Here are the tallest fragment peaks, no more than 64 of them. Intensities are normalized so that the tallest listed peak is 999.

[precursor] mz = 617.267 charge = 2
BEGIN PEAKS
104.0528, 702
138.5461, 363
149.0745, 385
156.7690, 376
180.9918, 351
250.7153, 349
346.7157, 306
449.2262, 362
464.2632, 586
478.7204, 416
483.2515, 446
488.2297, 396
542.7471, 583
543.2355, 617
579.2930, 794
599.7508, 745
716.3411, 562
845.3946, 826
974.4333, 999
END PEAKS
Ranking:
  MQEEHDAFAR (0.99)
Modifications: none; Chemical formula: C51H76N16O18S; Monoisotopic mass: 1232.5244 Da; Share of listed intensity explained: 60%; Bond coverage: 5 of 9; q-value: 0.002; Source protein: Arginine deiminase (arcA, A0A4P9CAN0); Position in protein: 49-58; Protein's organism: Eubacterium maltosivorans; Residues whose order the peaks leave open: M1-Q2, A7-R10
Fragment assignments:
104.0528  imm M
464.2632  y4
478.7204  y8-H2O^2
542.7471  y9-H2O^2
543.2355  y9-NH3^2
579.2930  y5
716.3411  y6
845.3946  y7
974.4333  y8

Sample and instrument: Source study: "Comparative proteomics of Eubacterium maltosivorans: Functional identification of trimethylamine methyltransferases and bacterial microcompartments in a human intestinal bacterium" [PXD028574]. The specimen is from Eubacterium maltosivorans. Sample conditions: material: cells; medium: basal medium with 2.5 g/L peptone and 2.5 g/L yeast extract; time: late exponential phase. Peptides were produced with trypsin as the protease. Which instrument and fragmentation? Orbitrap Exploris 480 and HCD.